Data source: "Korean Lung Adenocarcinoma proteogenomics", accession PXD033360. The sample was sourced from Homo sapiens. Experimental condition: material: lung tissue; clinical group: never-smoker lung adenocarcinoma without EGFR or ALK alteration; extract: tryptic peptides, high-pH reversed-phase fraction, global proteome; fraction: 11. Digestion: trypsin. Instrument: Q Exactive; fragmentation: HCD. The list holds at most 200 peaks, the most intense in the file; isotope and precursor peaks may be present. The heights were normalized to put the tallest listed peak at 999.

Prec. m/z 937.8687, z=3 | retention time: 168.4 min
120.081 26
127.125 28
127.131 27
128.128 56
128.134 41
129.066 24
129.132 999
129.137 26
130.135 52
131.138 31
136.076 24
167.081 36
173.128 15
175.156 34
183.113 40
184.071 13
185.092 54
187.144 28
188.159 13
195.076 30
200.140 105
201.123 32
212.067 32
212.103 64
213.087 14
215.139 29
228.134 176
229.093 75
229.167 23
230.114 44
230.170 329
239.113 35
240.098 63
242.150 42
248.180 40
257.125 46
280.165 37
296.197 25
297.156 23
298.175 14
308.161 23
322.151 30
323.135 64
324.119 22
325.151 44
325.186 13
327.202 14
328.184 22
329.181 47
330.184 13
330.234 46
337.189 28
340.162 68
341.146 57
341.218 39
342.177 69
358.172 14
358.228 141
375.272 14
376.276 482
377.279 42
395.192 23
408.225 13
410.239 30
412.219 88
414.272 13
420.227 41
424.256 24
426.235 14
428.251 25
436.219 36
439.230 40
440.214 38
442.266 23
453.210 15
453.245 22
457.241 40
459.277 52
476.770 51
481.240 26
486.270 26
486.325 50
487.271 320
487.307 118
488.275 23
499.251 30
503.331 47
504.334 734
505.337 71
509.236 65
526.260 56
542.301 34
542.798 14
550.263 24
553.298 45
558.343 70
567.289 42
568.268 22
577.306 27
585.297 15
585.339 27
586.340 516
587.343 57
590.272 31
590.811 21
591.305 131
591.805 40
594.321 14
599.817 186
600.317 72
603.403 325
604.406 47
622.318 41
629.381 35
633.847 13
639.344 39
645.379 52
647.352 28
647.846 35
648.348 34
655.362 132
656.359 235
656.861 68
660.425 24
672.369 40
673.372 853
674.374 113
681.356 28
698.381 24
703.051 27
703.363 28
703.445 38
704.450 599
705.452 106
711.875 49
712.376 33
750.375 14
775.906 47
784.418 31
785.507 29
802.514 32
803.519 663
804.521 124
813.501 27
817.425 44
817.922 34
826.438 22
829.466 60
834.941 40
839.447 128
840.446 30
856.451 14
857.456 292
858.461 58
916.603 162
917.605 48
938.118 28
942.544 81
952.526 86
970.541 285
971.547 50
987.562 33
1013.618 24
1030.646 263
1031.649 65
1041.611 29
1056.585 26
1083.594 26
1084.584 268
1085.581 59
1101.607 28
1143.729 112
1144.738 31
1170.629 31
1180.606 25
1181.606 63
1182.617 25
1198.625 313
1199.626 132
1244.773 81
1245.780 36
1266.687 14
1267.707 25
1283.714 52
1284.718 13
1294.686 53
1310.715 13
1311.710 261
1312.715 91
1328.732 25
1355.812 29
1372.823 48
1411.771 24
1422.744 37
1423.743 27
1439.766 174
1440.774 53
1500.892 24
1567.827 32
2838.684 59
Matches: {"[+229.1629]-QEVSP[+15.9949]ALNNLQQTLNIVTVQK[+229.1629]": "75%"}
Assignments: 127.125 reporter, 127.131 reporter, 128.128 reporter, 128.134 reporter, 129.132 reporter, 129.137 reporter, 130.135 reporter, 131.138 reporter, 173.128 int. VT-CO, 183.113 int. VT-H2O, 185.092 int. P[+15.9949]A, 187.144 int. TL-CO, 200.140 int. LN-CO, 201.123 int. VT, 212.103 int. QT-H2O, 215.139 int. TL, 228.134 int. LN, 229.093 int. NN, 230.114 int. QT, 230.170 cleaved tag, 242.150 int. LQ, 257.125 int. QQ, 298.175 int. P[+15.9949]AL, 327.202 int. NIV, 329.181 int. TLN, 330.184 int. TLN+i, 330.234 a(1), 340.162 int. QQT-H2O, 341.218 int. LNI, 342.177 int. LNN, 358.172 int. QQT, 358.228 b(1), 376.276 y(1), 377.279 y(1)+i, 412.219 int. P[+15.9949]ALN, 428.251 int. NIVT, 442.266 int. TLNI, 457.241 int. QTLN, 459.277 a(2), 486.325 y(2)-H2O, 487.271 b(2), 487.307 y(2)-NH3, 488.275 b(2)+i, 504.334 y(2), 505.337 y(2)+i, 526.260 int. P[+15.9949]ALNN, 558.343 a(3), 586.340 b(3), 587.343 b(3)+i, 603.403 y(3), 604.406 y(3)+i, 639.344 int. P[+15.9949]ALNNL, 645.379 a(4), 655.362 b(4)-H2O, 673.372 b(4), 674.374 b(4)+i, 704.450 y(4), 705.452 y(4)+i, 785.507 y(5)-H2O, 803.519 y(5), 804.521 y(5)+i, 829.466 a(6), 839.447 b(6)-H2O, 840.446 b(6)-H2O+i, 857.456 b(6), 858.461 b(6)+i, 916.603 y(6), 917.605 y(6)+i, 942.544 a(7), 952.526 b(7)-H2O, 970.541 b(7), 971.547 b(7)+i, 1013.618 y(7)-NH3, 1030.646 y(7), 1031.649 y(7)+i, 1056.585 a(8), 1084.584 b(8), 1085.581 b(8)+i, 1143.729 y(8), 1144.738 y(8)+i, 1170.629 a(9), 1180.606 b(9)-H2O, 1181.606 b(9)-NH3, 1182.617 b(9)-NH3+i, 1198.625 b(9), 1199.626 b(9)+i, 1244.773 y(9), 1245.780 y(9)+i, 1283.714 a(10), 1284.718 a(10)+i, 1294.686 b(10)-NH3, 1311.710 b(10), 1312.715 b(10)+i, 1355.812 y(10)-NH3, 1372.823 y(10), 1411.771 a(11), 1422.744 b(11)-NH3, 1423.743 b(11)-NH3+i, 1439.766 b(11), 1440.774 b(11)+i, 1500.892 y(11), 1567.827 b(12)